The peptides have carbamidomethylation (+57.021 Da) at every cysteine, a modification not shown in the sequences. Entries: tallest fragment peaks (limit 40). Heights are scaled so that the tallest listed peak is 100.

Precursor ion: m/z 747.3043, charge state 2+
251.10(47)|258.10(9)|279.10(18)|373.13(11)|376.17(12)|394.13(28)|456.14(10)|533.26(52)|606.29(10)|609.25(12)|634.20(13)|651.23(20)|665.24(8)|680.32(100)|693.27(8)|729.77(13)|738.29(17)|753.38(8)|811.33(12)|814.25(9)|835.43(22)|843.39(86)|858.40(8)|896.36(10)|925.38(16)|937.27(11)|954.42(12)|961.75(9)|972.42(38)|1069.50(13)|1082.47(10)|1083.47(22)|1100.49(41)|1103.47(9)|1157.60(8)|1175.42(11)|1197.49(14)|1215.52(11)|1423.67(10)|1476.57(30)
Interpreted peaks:
533.26	y(5)
680.32	y(6) +F
843.39	y(7) +Y
972.42	y(8) +E
1100.49	y(9) +Q
1215.52	y(10) +D
279.10	b(2) +DY
394.13	b(3) +D
651.23	b(5) +QE
954.42	y(8)-H2O
1082.47	y(9)-H2O
1083.47	y(9)-NH3
1197.49	y(10)-H2O
634.20	b(5)-NH3
251.10	a(2)
738.29	parent-H2O^2+
Call: DYDQEYFDGDVK, probability 99%
Mods: none
Formula: C66H88N14O26
Calculated monoisotopic mass: 1492.5994 Da
Backbone bonds with an ion: 6 of 11
Precursor neutral mass: 1492.594 Da
Order not shown by the fragments: D1-Y2, D8-K12

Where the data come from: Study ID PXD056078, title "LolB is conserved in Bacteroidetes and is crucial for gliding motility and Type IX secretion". Sample from Flavobacterium johnsoniae. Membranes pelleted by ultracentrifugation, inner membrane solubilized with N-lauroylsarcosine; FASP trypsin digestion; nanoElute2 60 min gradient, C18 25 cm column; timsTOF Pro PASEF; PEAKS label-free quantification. Enzymatic digestion was performed using trypsin. For these measurements the instrument was timsTOF Pro.